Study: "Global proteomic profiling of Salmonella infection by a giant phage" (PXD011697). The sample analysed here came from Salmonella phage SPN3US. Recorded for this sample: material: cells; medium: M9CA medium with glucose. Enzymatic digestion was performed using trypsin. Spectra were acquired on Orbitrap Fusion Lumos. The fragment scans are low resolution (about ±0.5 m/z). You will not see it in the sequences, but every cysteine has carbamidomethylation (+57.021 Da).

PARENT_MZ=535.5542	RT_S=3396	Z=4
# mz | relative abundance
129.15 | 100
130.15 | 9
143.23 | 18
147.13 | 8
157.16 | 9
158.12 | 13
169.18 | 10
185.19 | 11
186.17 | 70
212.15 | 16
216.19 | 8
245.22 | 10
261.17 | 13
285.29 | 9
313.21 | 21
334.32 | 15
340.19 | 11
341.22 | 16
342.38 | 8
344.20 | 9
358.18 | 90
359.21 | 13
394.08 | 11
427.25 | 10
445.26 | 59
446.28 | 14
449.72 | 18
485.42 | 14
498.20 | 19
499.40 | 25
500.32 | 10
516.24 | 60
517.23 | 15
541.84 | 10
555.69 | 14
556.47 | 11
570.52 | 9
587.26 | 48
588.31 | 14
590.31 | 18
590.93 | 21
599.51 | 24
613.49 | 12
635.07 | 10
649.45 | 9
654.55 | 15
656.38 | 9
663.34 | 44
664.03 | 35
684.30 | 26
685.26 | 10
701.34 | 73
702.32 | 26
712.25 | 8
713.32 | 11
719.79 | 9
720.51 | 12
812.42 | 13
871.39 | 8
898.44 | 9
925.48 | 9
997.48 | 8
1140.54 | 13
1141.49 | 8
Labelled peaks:
m/z 147.13: y1+ +K
m/z 261.17: y2+ +N
m/z 358.18: y3+ +P
m/z 445.26: y4+ +S
m/z 516.24: y5+ +A
m/z 587.26: y6+ +A
m/z 701.34: y7+ +N
m/z 871.39: y9+ +GI
m/z 186.17: b2+ +GK
m/z 898.44: b9+
m/z 449.72: b9++
m/z 499.40: b10++ +V
m/z 599.51: b12++ +LS
m/z 635.07: b13++ +A
m/z 663.34: b14++ +G
m/z 129.15: y1-H2O+
m/z 340.19: y3-H2O+
m/z 427.25: y4-H2O+
m/z 684.30: y7-NH3+
m/z 925.48: y10-NH3+
m/z 654.55: b14-H2O++
m/z 158.12: a2+
m/z 498.20: b5+ or y5-H2O+
m/z 812.42: b17++ or y17-H2O++
m/z 997.48: b10+ or b21++
m/z 359.21: y3+ isotope
m/z 446.28: y4+ isotope
m/z 517.23: y5+ isotope
m/z 588.31: y6+ isotope
m/z 685.26: y7-NH3+ isotope
m/z 702.32: y7+ isotope
Leading candidate: GKPSKPFVGVLSAGINAASPNK
Match confidence: 99%
Chemical formula: C96H159N27O28 | Error: +1.4 ppm